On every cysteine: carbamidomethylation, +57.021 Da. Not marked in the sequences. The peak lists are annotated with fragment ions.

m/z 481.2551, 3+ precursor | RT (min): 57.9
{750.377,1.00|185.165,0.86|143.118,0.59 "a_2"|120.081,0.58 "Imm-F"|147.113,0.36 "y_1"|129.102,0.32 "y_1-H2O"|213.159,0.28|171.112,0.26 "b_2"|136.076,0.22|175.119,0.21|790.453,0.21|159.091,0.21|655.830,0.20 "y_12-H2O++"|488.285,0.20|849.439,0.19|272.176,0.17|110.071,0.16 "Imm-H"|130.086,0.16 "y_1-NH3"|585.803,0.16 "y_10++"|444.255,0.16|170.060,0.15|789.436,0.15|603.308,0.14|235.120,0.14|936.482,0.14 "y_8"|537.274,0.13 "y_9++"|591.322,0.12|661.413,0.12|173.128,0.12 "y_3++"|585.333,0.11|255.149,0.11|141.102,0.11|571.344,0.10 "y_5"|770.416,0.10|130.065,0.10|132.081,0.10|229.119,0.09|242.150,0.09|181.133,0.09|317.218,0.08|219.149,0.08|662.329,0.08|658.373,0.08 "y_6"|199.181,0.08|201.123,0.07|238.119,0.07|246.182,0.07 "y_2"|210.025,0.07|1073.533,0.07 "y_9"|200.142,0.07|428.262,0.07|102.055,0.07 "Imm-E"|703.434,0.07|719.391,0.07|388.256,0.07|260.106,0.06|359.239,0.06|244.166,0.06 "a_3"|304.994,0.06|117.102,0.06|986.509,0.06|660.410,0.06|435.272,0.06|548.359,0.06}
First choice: IGTPHFMSPEVVK
How sure: very strong, 99%
Precursor mass error: -0.0 ppm
Explained intensity: 35%
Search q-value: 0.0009

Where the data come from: Protease: trypsin. Instrument used: Q Exactive HF-X. Fragmentation used: HCD.